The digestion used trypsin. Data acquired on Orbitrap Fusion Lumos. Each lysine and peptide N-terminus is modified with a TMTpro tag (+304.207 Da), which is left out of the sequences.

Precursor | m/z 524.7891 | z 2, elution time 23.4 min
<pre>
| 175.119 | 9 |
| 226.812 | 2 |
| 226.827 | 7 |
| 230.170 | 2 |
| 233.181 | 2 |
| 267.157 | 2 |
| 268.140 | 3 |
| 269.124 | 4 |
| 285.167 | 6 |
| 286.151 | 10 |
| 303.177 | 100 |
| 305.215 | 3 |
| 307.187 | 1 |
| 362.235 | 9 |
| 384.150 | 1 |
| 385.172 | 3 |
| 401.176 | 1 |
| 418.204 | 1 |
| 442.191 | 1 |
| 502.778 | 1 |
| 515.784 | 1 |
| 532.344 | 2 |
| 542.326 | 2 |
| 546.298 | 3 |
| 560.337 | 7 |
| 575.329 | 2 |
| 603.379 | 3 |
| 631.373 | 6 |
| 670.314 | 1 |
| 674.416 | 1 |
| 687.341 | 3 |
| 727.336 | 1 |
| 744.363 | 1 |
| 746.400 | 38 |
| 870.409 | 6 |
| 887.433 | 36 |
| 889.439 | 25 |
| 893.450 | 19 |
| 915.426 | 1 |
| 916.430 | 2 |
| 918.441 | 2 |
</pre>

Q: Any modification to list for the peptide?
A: No reportable modification.

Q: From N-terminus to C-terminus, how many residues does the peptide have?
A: Number of residues: 7.

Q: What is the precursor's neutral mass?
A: 1047.564 Da, calculated as (m/z − 1.00728) × 2.

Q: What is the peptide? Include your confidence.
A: GPTADQR (prob. 99%)

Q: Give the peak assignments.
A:
* 175.119 = y1
* 285.167 = y2-H2O
* 286.151 = y2-NH3
* 303.177 = y2
* 305.215 = whole tag
* 362.235 = b1
* 385.172 = int(PTAD)
* 401.176 = y3-NH3
* 418.204 = y3
* 515.784 = precursor-H2O^2
* 532.344 = a3
* 542.326 = b3-H2O
* 560.337 = b3
* 603.379 = a4
* 631.373 = b4
* 670.314 = y6-NH3
* 687.341 = y6
* 746.400 = b5

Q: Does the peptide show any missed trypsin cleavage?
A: None were missed.

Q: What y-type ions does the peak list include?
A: y1, y2, y3 and y6.